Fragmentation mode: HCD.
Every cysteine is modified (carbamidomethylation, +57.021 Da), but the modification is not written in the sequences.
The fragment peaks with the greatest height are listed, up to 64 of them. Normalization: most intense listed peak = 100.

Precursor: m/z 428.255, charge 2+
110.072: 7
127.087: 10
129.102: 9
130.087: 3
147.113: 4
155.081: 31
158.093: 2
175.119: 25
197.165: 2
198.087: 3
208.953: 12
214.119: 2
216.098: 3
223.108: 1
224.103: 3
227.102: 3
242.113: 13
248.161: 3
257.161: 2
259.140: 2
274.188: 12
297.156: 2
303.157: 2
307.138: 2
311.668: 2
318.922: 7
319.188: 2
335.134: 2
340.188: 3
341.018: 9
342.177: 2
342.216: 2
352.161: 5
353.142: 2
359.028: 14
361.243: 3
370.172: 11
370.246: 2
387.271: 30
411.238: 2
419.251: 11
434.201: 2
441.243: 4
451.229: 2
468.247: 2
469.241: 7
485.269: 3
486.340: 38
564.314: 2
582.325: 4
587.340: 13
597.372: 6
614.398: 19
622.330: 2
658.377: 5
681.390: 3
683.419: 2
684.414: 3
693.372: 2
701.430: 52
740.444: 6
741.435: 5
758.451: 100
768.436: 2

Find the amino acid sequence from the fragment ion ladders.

Precursor neutral mass is 854.495 Da (m/z 428.255, charge state 2+).

From the C-terminus, the y series, with water plus one proton (19.018) as its origin:
y1 175.119: +156.101 = R
y2 274.188: +99.069 = V
y3 387.271: +113.083 = L/I
y4 486.340: +99.069 = V
y5 614.398: +128.058 = Q
y6 701.430: +87.032 = S
y7 758.451: +57.021 = G
The gap from the last y ion to the whole peptide (MH+) is 97.05, which corresponds to P

The b series goes from the N-terminus, and its starting value is a proton (1.007):
b2 155.081: +154.074 = a gap that fits G + P (order open)
b3 242.113: +87.032 = S
b4 370.172: +128.059 = Q
b5 469.241: +99.069 = V
b6 582.325: +113.084 = L/I
b7 681.390: +99.065 = V
The whole peptide (MH+ - H2O) lies 156.10 above the last b ion, matching R

Record: peptide PGSQVLVR, matched; mass 854.497 Da, calculated. Telling L from I takes more than these masses.

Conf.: firm
Ions assigned: 127.087 a2+, 155.081 b2+, 158.093 y1-NH3+, 175.119 y1+, 198.087 internal SQ-H2O, 214.119 a3+, 216.098 internal SQ, 224.103 b3-H2O+, 242.113 b3+, 257.161 y2-NH3+, 274.188 y2+, 342.177 a4+, 342.216 y6-H2O++, 352.161 b4-H2O+, 353.142 b4-NH3+, 370.172 b4+, 370.246 y3-NH3+, 387.271 y3+, 419.251 parent-H2O++, 441.243 a5+, 451.229 b5-H2O+, 469.241 b5+, 486.340 y4+, 564.314 b6-H2O+, 582.325 b6+, 597.372 y5-NH3+, 614.398 y5+, 681.390 b7+, 683.419 y6-H2O+, 701.430 y6+, 740.444 y7-H2O+, 758.451 y7+